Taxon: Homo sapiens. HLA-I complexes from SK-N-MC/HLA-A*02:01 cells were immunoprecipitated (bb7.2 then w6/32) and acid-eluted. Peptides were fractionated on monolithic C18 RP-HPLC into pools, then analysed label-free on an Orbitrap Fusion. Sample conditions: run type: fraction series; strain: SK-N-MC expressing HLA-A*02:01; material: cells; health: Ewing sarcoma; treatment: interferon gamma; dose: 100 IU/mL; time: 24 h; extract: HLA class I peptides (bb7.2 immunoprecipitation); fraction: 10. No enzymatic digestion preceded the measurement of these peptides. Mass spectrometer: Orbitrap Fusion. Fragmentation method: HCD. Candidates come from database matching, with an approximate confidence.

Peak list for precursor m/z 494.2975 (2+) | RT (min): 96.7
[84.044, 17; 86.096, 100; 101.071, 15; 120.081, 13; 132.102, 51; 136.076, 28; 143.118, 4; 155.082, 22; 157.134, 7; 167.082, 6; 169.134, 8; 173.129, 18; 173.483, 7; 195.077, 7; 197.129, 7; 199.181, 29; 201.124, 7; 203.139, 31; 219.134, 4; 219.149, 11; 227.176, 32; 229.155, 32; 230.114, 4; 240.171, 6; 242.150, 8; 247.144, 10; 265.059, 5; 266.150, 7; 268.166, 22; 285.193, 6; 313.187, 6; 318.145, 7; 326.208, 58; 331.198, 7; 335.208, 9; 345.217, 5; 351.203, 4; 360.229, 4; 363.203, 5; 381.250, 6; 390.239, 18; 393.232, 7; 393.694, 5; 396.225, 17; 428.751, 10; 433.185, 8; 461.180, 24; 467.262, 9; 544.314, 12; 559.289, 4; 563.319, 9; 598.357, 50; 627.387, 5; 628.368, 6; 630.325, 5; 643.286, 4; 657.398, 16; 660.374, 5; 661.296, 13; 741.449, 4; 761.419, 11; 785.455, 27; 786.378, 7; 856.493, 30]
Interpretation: LLYPGLQAL, secure, 99%
Formula: C48H78N10O12; Calculated mass: 986.5801 Da; Mass error: +0.4 ppm; Bond coverage: 6 of 8; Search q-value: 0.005; Residues whose order the peaks leave open: P4-G5
Peak annotations:
- y1, 132.10
- y2, 203.14
- y3, 331.20
- y6, 598.36
- y7, 761.42
- b2, 227.18
- b3, 390.24
- b5, 544.31
- b6, 657.40
- b7, 785.46
- b8, 856.49
- y3-H2O, 313.19
- a2, 199.18
- internal PG, 155.08
- internal LQ, 242.15
- internal PGL, 268.17
- internal YPG, 318.15
- internal PGLQ, 396.23
- internal PGLQA, 467.26
- imm. Q-NH3, 84.04
- imm. L/I, 86.10
- imm. Q, 101.07
- imm. Y, 136.08